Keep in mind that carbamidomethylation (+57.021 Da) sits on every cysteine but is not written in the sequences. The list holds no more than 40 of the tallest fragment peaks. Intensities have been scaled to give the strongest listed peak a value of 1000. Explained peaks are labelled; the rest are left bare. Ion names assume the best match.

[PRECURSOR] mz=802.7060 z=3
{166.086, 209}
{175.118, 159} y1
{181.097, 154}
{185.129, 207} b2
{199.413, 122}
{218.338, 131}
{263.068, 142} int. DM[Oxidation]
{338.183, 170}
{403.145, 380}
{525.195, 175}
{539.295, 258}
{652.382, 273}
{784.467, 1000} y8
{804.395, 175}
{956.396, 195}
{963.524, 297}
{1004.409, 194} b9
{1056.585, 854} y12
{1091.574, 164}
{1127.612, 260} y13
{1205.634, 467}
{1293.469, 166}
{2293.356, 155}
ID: LADECQTADM[Oxidation]QAGGSAPTVAGALR, 0.90
Modified residues: oxidation on M10
Formula: C96H160N30O38S2
Calculated monoisotopic mass: 2405.0951 Da
Cleavages seen: 6 of 23
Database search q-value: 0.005
Precursor neutral mass: 2405.096 Da
Order not fixed by the main ion series: L1-A2, D3-D9, M10-Q11, G13-A16, P17-L23

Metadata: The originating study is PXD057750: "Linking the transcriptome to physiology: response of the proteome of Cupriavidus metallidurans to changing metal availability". In terms of species, the sample is from Cupriavidus metallidurans CH34. Experimental condition: medium: Tris-buffered mineral salt medium with sodium gluconate. Protein digestion was performed with trypsin. Data were collected with HCD fragmentation on Orbitrap Exploris 480.